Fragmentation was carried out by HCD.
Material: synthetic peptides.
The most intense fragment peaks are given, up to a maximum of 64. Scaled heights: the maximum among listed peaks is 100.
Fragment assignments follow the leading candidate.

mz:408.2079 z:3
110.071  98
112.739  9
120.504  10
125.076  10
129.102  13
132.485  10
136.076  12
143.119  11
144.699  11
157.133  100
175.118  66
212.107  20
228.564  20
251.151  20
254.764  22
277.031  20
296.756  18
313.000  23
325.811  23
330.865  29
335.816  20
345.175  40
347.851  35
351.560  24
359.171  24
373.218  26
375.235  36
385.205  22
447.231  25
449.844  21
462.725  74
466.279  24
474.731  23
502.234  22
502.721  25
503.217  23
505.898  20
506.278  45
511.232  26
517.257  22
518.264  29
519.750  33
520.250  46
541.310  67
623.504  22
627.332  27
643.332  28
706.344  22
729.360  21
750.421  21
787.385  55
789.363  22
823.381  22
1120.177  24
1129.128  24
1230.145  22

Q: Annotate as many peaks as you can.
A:
157.133  a2
110.071  imm H
462.725  y8 2+
175.118  y1
787.385  y7
506.278  y4
375.235  y3
519.750  y9 2+
643.332  y5
511.232  y9-NH3 2+
359.171  b7 2+

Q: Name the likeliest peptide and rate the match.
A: ALNHGSHMTVR
Probability correct: 99%

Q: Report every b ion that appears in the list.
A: b7.

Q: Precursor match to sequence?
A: The calculated value is m/z 408.2085, and the resulting error is -1.5 ppm.

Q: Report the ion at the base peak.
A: For m/z 157.133, the assignment is a2: the first 2 residues (AL), charge 1+, minus CO.

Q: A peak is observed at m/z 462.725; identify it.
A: The signal at m/z 462.725 is annotated y8 2+: the last 8 residues (HGSHMTVR), charge 2+.